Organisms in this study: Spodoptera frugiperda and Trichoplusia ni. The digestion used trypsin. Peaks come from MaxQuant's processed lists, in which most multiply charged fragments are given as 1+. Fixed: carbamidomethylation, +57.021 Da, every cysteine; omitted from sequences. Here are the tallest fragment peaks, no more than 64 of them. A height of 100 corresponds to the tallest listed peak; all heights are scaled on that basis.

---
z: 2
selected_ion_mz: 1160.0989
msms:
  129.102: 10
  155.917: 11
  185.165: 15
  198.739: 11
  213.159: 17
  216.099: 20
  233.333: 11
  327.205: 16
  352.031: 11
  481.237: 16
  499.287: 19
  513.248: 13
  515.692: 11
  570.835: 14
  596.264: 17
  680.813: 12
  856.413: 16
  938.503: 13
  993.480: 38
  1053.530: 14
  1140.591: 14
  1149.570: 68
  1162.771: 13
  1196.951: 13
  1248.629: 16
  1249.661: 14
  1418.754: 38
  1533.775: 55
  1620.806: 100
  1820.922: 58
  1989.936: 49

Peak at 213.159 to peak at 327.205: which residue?
Gap of 114.046 observed, consistent with residue mass 114.043 for asparagine (N).

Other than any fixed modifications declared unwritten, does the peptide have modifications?
Yes, it has deamidation on N9.

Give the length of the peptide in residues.
22 amino acid residues.

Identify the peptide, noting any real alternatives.
VINTASLSN(deam)GLVGVHFIDYGNK (prob. 0.99)

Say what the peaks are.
{"1620.81": "y15", "1149.57": "y10", "1820.92": "y17", "1533.78": "y14", "993.48": "y8", "1418.75": "y13", "216.10": "internal-NT", "499.29": "b5", "596.26": "y5", "213.16": "b2", "327.21": "b3", "856.41": "y7", "481.24": "y4", "1248.63": "y11", "185.17": "a2", "513.25": "internal-HFID", "129.10": "y1-H2O"}

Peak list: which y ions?
y4, y5, y7, y8, y10, y11, y13, y14, y15 and y17.